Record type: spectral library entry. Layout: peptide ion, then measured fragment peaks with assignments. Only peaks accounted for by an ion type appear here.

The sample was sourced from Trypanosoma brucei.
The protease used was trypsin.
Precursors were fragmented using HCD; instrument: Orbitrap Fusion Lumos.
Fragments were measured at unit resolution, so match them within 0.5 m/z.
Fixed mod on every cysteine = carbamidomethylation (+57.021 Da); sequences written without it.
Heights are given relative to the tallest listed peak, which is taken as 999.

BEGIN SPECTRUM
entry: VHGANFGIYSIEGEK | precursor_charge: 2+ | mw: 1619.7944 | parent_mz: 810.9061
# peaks
136.07=347 [imm Y]
147.11=377 [y1]
209.17=291 [a2]
237.13=999 [b2]
294.17=383 [b3]
333.15=363 [y3]
462.31=397 [y4]
626.36=245 [b6]
662.41=275 [y6]
665.33=269 [b7-18]
683.34=236 [b7]
761.72=761 [y14^2]
796.52=245 [b8]
802.20=286 [p-18^2]
825.53=296 [y7]
995.57=264 [y9]
1142.64=244 [y10]
1384.76=671 [y13]
1385.77=567 [y13 isotope]
END SPECTRUM
Confidence: almost certain, 99%

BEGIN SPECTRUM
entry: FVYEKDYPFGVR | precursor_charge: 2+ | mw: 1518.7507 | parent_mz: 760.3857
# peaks
136.09=754 [imm Y]
175.17=331 [y1]
219.16=999 [a2]
247.16=632 [b2]
410.24=223 [b3]
491.49=487 [y8^2]
575.40=586 [y5]
576.34=256 [y5 isotope]
637.61=705 [y10^2]
687.29=211 [y11^2]
738.44=987 [y6]
739.39=464 [y6 isotope]
853.51=773 [y7]
854.47=410 [y7 isotope]
981.59=601 [y8]
982.59=379 [y8 isotope]
1110.63=399 [y9]
1111.59=343 [y9 isotope]
1273.68=709 [y10]
1274.65=558 [y10 isotope]
END SPECTRUM
Confidence: almost certain, 99%